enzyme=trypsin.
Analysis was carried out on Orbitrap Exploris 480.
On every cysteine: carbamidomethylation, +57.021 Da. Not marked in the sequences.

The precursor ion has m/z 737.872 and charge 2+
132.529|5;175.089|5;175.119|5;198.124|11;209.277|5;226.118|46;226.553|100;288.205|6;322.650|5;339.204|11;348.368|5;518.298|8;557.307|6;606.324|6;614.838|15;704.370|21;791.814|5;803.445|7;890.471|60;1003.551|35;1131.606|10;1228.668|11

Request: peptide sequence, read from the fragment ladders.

With m/z 737.872 and charge 2+, the precursor has a neutral mass of 1473.729 Da.

Series: y; read from: C-terminus; start: water plus a proton (19.018):
y1 175.119: +156.101 = R
y2 288.205: +113.086 = L/I
y4 518.298: +230.093 = maybe E + T, or M + V; order not shown
y5 704.370: +186.072 = W
y6 803.445: +99.075 = V
y7 890.471: +87.026 = S
y8 1003.551: +113.080 = L/I
y9 1131.606: +128.055 = Q
y10 1228.668: +97.062 = P
Difference between MH+ and the last y ion: 246.07 = maybe D + M; order not shown

Combined: (246.07 Da)PQLSVW(230.093 Da)LR. These steps give only the mass of each gap. Read L as L or I.

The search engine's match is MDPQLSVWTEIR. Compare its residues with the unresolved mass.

Gap 246.07 -> MD (246.067)
Gap 230.093 -> TE (230.090)
Total: 1473.729 Da calculated, 1473.729 Da from the precursor.

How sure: near certain
Peak labels:
175.119: y1
198.124: int. PQ-CO
226.118: int. PQ
288.205: y2
339.204: int. PQL
518.298: y4
557.307: y9-H2O^2
606.324: y10-NH3^2
614.838: y10^2
704.370: y5
803.445: y6
890.471: y7
1003.551: y8
1131.606: y9
1228.668: y10